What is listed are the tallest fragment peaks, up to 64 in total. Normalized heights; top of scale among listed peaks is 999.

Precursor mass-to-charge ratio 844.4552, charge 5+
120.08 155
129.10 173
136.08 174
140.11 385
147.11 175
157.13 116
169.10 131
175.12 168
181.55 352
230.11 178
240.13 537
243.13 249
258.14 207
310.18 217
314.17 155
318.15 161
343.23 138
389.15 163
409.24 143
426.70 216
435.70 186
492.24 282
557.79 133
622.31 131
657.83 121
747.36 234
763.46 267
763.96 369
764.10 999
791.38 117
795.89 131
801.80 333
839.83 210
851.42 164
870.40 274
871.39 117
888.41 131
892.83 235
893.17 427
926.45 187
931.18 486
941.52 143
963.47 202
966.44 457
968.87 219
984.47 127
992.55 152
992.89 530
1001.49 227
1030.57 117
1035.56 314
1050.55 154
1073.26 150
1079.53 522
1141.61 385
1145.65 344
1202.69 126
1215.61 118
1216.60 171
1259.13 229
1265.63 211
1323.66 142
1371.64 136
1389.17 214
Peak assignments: y1-H2O = 129.10, immonium Y = 136.08, y1 = 147.11, a1 = 157.13, internal-LE = 243.13, y2 = 310.18, internal-LEA = 314.17, internal-LDC[+57.0215] = 389.15, y3 = 409.24, b9-H2O++ = 435.70, b10-H2O++ = 492.24, b11++ = 557.79, b12++ = 622.31, b13++ = 657.83, y12++ = 763.46, y12++ isotope = 763.96, y19+++ = 764.10, y20+++ = 801.80, b9-H2O = 870.40, b9 = 888.41, y22+++ = 892.83, y22+++ isotope = 893.17, y23+++ = 931.18, y24+++ = 968.87, b10-NH3 = 984.47, y25+++ = 992.55, b10 = 1001.49, y26+++ = 1035.56, y27+++ = 1073.26, y19++ = 1145.65
Rank 1: K[+56.0262]DGNASGTTLLEALDC[+57.0215]ILPPTRPTDK[+56.0262]PLRLPLQDVYK (35%)
Neutral mass: 4217.240 Da

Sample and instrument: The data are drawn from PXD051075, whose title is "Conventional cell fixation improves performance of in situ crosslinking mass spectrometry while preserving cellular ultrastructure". The study covers Escherichia coli and Homo sapiens. Sample conditions: strain: A549; material: cells; treatment: 4% formaldehyde fixation; dose: 1 mM labeling reagent; time: 30 min labeling; medium: Ham's F-12K with 10% FBS. The digesting enzyme was trypsin. Instrument: Orbitrap Eclipse; fragmentation: HCD.